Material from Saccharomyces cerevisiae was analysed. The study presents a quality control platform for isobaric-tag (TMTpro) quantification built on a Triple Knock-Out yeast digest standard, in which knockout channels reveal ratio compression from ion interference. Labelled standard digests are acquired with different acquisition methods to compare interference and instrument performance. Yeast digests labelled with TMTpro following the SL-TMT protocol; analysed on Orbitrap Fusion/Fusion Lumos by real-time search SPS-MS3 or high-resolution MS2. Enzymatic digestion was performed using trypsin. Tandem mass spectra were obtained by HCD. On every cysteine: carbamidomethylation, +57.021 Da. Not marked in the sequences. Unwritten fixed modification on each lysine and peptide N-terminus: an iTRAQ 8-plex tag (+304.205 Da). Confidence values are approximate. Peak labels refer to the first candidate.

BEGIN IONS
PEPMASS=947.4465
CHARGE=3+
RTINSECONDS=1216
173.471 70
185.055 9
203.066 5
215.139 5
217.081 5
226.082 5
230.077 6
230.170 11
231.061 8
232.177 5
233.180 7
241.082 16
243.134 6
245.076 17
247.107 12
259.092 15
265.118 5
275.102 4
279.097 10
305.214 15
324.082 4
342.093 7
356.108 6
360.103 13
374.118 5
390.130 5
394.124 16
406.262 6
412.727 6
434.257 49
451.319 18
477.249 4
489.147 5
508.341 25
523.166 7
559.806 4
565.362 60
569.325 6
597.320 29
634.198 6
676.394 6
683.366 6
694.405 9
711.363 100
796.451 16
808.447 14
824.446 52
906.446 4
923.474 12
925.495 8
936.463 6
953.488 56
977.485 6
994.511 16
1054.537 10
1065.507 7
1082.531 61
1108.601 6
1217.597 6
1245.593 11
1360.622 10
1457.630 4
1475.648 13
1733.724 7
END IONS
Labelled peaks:
- 451.319: y1 +K
- 508.341: y2 +G
- 565.362: y3 +G
- 694.405: y4 +E
- 808.447: y5 +N
- 923.474: y6 +D
- 994.511: y7 +A
- 434.257: b1 +E
- 597.320: b2 +Y
- 711.363: b3 +N
- 824.446: b4 +L
- 953.488: b5 +E
- 1082.531: b6 +E
- 1245.593: b7 +Y
- 1360.622: b8 +D
- 1475.648: b9 +D
- 1733.724: b11 +EE
- 676.394: y4-H2O
- 906.446: y6-NH3
- 977.485: y7-NH3
- 936.463: b5-NH3
- 1457.630: b9-H2O
- 406.262: a1
- 569.325: a2
- 796.451: a4
- 925.495: a5
- 1054.537: a6
- 1217.597: a7
- 203.066: internal DD-CO
- 215.139: internal LE-CO
- 217.081: internal DE-CO
- 230.077: internal DN
- 231.061: internal DD
- 241.082: internal EE-H2O
- 243.134: internal LE
- 245.076: internal DE
- 259.092: internal EE
- 279.097: internal YD
- 342.093: internal DDE-H2O
- 356.108: internal DEE-H2O
- 360.103: internal DDE
- 374.118: internal DEE
- 394.124: internal YDD
- 489.147: internal DDEE
- 523.166: internal EYDD
- 305.214: tag ion
Assignment: EYNLEEYDDEEIADNEGGK
P(correct): 99%
Molecular formula: C107[13C]14H182N28[15N]2O48; Intensity explained: 82%; Bond coverage: 17 of 18; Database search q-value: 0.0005; Organism: Saccharomyces cerevisiae